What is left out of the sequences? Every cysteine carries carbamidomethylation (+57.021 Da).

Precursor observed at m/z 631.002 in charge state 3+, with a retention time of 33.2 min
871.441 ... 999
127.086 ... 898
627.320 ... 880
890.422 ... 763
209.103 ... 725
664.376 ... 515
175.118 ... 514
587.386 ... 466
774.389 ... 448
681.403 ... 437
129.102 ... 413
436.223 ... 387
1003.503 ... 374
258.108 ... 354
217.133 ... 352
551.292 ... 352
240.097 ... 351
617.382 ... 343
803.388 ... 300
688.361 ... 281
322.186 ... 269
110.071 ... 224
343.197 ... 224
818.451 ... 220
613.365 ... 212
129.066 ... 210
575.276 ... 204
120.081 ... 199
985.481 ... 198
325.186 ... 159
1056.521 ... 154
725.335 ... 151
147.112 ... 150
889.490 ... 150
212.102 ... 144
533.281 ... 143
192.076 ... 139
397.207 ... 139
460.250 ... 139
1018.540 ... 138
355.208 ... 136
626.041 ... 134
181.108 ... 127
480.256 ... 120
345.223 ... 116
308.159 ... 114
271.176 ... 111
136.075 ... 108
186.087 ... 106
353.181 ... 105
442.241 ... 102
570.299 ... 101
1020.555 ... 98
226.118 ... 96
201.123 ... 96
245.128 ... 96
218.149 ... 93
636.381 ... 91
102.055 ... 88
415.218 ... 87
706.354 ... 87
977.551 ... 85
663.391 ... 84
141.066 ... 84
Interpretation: AHLGTALK[Carbamyl]ANPFGGASHAK (prob. 0.99)
Modified residues: carbamylation on K8
Elemental formula: C83H131N27O24
Intensity explained: 53%
Measured neutral mass: 1889.984 Da
Ion assignments:
y1 147.112
y2 218.149
y3 355.208
y4 442.241
y6 570.299
y7 627.320
y8 774.389
y9 871.441
y9++ 436.223
y10 985.481
y11 1056.521
b2 209.103
b3 322.186
b5 480.256
b6 551.292
b7 664.376
b10 1020.555
y1-H2O 129.102
y2-NH3 201.123
b6-H2O 533.281
b8-NH3 818.451
b9-NH3 889.490
a2 181.108
a7 636.381
GA internal 129.066
AN internal 186.087
NP internal 212.102
PF-CO internal 217.133
PF internal 245.128
LGTA internal 343.197
imm. H 110.071
imm. F 120.081

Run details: Sampled organism(s): Homo sapiens. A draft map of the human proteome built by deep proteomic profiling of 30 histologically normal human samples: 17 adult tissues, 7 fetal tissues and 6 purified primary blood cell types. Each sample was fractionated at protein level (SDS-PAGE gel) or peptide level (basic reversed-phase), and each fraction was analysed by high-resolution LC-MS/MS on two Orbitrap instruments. Experimental condition: clinical group: histologically normal; time: adult; material: CD4+ T cells; extract: SDS-PAGE gel protein fractionation; method: gel fractionation, LTQ Orbitrap Velos; fraction: 05. Cleaved with trypsin. How were the ions fragmented? By HCD.